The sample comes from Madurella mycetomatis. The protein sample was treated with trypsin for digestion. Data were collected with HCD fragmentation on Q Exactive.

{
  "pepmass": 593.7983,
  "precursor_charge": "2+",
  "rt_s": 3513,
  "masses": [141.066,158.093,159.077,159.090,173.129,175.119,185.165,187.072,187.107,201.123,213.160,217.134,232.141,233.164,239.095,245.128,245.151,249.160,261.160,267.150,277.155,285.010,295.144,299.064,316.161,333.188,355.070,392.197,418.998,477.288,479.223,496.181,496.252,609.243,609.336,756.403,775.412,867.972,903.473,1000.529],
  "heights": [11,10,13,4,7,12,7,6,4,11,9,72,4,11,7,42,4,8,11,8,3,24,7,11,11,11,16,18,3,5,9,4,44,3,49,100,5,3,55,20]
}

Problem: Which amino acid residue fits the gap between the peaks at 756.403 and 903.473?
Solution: With a residue mass of 147.068, phenylalanine (F) matches the gap of 147.070.

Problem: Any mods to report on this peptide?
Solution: No, nothing to report.

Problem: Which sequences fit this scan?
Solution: GEPFFLYTGR
P(correct): 99%
Other possibilities: none found

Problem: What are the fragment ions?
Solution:
ion	m/z
y1-NH3	158.093
a2	159.077
y1	175.119
b2	187.072
int. PF-CO	217.134
y2	232.141
int. FL-CO	233.164
int. PF	245.128
int. LY-CO	249.160
int. FL	261.160
int. FF-CO	267.150
int. LY	277.155
int. FF	295.144
y3-NH3	316.161
y3	333.188
int. PFF	392.197
y4-NH3	479.223
y4	496.252
y5	609.336
y6	756.403
y7	903.473
y8	1000.529